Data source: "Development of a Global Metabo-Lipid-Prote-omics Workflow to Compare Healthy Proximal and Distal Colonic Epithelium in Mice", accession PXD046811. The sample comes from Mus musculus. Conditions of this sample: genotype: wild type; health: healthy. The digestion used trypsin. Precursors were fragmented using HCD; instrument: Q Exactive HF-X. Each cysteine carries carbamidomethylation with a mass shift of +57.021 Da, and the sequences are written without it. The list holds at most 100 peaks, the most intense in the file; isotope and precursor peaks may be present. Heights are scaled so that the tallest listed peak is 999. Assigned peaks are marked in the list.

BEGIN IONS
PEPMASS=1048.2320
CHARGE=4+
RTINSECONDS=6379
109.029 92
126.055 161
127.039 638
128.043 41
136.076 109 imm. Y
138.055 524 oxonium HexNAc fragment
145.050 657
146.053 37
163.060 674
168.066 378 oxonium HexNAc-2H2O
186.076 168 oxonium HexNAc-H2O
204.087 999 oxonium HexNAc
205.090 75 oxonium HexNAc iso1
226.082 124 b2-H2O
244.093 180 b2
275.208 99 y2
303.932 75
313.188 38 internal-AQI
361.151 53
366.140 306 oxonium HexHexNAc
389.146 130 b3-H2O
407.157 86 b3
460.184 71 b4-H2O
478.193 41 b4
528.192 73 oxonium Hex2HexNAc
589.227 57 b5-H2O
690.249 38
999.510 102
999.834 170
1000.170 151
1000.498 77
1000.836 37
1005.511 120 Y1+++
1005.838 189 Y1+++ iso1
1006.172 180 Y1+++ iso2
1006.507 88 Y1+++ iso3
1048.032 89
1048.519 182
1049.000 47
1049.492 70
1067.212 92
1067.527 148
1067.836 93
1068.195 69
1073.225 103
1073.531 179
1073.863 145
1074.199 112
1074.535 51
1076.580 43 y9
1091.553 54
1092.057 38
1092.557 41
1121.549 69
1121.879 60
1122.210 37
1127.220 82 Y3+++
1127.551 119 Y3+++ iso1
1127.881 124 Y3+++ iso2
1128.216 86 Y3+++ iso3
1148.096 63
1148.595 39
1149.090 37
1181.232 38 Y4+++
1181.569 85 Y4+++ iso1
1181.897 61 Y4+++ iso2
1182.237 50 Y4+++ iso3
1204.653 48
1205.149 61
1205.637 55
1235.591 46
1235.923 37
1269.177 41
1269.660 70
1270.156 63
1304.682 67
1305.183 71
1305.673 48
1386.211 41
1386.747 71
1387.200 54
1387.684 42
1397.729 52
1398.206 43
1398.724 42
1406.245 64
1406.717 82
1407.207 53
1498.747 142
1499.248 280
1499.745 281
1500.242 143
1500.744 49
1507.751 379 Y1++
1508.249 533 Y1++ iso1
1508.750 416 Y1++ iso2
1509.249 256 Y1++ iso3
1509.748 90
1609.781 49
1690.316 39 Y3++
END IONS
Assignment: ENYAELLDDGFLKN(+1378.48)ITAQICIDKK
How sure: fairly high, 90%
Lower-ranked matches: none
Modified residues: an N-glycan of composition HexNAc2Hex6 on N14 | Monoisotopic mass: 4188.8917 Da | Precursor mass error: +1.7 ppm | Matched intensity: 48% | Cleavages seen: 5 of 23 | Observed mass: 4188.899 Da | Order taken from the database: E1-N2, E5-I15, T16-D22